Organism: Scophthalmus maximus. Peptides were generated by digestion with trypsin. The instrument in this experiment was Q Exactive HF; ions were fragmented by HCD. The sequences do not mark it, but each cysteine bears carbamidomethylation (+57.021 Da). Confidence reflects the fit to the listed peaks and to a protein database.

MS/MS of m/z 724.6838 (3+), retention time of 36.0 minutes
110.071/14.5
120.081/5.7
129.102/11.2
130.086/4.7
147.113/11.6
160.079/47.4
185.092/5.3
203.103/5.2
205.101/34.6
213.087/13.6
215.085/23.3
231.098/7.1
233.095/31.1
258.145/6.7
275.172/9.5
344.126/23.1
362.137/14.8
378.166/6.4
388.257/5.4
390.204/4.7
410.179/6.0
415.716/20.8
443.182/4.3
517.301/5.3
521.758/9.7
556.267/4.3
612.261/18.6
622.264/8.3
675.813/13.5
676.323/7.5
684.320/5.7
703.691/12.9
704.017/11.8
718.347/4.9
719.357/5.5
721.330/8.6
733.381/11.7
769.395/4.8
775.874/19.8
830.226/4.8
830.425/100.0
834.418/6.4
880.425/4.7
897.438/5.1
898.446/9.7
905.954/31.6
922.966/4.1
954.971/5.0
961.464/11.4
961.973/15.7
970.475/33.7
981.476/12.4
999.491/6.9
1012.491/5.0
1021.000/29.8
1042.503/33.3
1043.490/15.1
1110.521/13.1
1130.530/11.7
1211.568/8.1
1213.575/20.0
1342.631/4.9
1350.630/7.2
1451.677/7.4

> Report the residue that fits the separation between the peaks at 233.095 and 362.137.
Gap 129.042: glutamate (E), residue mass 129.043.

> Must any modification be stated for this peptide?
No modifications to list.

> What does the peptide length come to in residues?
The peptide is 19 residues long.

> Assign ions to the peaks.
147.113 → y1 +K
275.172 → y2 +Q
388.257 → y3 +L
517.301 → y4 +E
733.381 → y6 +SE
830.425 → y7 +P
415.716 → y7^2
1042.503 → y9 +PD
521.758 → y9^2
1213.575 → y11 +GN
1350.630 → y12 +H
675.813 → y12^2
1451.677 → y13 +T
775.874 → y14^2 +V
905.954 → y16^2 +FL
970.475 → y17^2 +E
1021.000 → y18^2 +T
233.095 → b2 +MT
362.137 → b3 +E
1130.530 → b10
129.102 → y1-H2O
130.086 → y1-NH3
258.145 → y2-NH3
897.438 → y16-NH3^2
961.464 → y17-H2O^2
1012.491 → y18-NH3^2
215.085 → b2-H2O
344.126 → b3-H2O
205.101 → a2
185.092 → internal PS
203.103 → internal TE-CO
213.087 → internal PD
231.098 → internal TE
378.166 → internal TEF
390.204 → internal EFL
410.179 → internal THGN
684.320 → internal PSEELQ
110.071 → Imm-H
120.081 → Imm-F
961.973 → y17-H2O^2 iso1

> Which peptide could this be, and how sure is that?
MTEFLVTHGNPDPSEELQK - secure

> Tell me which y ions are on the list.
y1, y2, y3, y4, y6, y7, y9, y11, y12, y13, y14, y16, y17 and y18.

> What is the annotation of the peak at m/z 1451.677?
The signal at m/z 1451.677 corresponds to y13, namely the last 13 residues (THGNPDPSEELQK), charge 1+.